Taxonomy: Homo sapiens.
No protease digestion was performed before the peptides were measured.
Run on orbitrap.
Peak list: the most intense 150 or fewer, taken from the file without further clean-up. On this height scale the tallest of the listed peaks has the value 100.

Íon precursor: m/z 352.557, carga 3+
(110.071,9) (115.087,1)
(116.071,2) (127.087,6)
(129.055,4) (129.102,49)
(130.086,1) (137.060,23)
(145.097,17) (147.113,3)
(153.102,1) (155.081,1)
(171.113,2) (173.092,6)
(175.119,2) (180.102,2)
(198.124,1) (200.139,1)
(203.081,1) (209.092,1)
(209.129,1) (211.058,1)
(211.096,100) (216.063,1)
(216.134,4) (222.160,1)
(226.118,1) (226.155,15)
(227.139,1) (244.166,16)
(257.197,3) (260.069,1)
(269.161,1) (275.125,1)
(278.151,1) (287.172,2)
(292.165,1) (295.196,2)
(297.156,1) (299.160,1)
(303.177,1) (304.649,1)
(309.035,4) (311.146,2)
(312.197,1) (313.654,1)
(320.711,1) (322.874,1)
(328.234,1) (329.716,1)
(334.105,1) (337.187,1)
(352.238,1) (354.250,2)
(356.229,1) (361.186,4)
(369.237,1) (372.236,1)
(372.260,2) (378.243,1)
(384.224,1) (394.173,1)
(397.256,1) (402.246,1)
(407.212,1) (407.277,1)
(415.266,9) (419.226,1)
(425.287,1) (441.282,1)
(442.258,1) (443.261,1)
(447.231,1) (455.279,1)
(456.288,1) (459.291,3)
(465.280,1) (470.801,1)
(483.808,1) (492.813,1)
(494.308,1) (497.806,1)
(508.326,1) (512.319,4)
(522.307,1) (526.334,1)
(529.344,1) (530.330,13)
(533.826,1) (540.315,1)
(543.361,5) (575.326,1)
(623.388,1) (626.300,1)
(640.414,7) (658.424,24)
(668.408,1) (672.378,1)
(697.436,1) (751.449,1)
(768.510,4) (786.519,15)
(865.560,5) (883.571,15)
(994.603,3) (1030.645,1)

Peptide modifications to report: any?
No modifications to list.

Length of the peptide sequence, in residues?
The peptide is 10 residues long.

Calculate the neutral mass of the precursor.
The value is 1054.649 Da, the product of (m/z − 1.00728) and 3.

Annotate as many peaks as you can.
129.102  y1-H2O
658.424  y6
145.097  a2
244.166  y2
786.519  y7
883.571  y8
226.155  y2-H2O
530.330  y5
415.266  int. KKAS
640.414  y6-H2O
173.092  b2
865.560  y8-H2O
512.319  y5-H2O
768.510  y7-H2O
147.113  y1
459.291  y4
295.196  y8 3+
287.172  int. KAS
354.250  y3-H2O
372.260  y3
425.287  int. PKKA
320.711  y6-H2O 2+
130.086  y1-NH3
492.813  y9 2+
155.081  b2-H2O
329.716  y6 2+
269.161  int. KAS-H2O
227.139  y2-NH3
328.234  int. KKA
441.282  y4-H2O
384.224  int. ASKP
483.808  y9-H2O 2+
526.334  b5
508.326  b5-H2O
455.279  b9 2+

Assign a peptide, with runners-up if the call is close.
1. ATPKKASKPK - 99%